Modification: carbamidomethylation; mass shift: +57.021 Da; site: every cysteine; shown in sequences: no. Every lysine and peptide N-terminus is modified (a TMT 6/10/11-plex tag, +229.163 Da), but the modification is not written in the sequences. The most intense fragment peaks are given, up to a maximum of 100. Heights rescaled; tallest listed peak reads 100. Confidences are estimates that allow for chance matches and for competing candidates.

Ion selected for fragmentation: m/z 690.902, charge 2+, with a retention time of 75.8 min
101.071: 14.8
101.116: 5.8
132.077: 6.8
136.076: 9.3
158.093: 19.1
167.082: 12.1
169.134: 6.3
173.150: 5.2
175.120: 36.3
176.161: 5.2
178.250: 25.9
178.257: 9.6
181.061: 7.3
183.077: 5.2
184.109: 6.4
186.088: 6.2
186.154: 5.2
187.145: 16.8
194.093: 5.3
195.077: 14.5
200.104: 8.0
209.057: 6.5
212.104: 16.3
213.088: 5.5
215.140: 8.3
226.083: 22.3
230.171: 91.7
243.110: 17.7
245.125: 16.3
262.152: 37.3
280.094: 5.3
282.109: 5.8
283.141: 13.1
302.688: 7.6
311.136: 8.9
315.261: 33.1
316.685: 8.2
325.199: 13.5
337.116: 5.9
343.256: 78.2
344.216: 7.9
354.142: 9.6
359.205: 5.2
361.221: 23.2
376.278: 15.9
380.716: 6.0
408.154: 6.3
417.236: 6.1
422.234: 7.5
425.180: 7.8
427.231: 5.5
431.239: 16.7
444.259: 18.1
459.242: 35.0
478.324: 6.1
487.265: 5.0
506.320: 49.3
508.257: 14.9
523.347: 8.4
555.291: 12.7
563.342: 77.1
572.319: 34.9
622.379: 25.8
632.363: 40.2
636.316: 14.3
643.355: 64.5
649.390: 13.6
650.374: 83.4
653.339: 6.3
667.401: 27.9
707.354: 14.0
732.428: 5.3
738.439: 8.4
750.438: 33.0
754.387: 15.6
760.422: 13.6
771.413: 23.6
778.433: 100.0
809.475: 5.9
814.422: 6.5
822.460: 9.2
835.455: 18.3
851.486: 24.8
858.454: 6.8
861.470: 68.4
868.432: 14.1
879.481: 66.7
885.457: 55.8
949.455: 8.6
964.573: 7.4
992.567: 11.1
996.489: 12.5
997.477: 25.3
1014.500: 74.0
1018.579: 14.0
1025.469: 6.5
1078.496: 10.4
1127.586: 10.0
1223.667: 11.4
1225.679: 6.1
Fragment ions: 376.278 y(1) +K, 523.347 y(2) +F, 738.439 y(4) +TN, 809.475 y(5) +A, 344.216 b(1) +N, 459.242 b(2) +D, 858.454 b(6), 506.320 y(2)-NH3, 230.171 whole tag
ID: NDIATNFK, probability 75%

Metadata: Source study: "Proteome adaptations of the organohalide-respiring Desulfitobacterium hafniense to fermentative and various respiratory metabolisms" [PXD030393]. Species of origin: Desulfitobacterium hafniense DCB-2. Recorded for this sample: strain: DCB-2; material: cells; extract: OFF-Gel peptide fraction; fraction: 06. Digested with trypsin. Instrument = Orbitrap Fusion Lumos; fragmentation = HCD.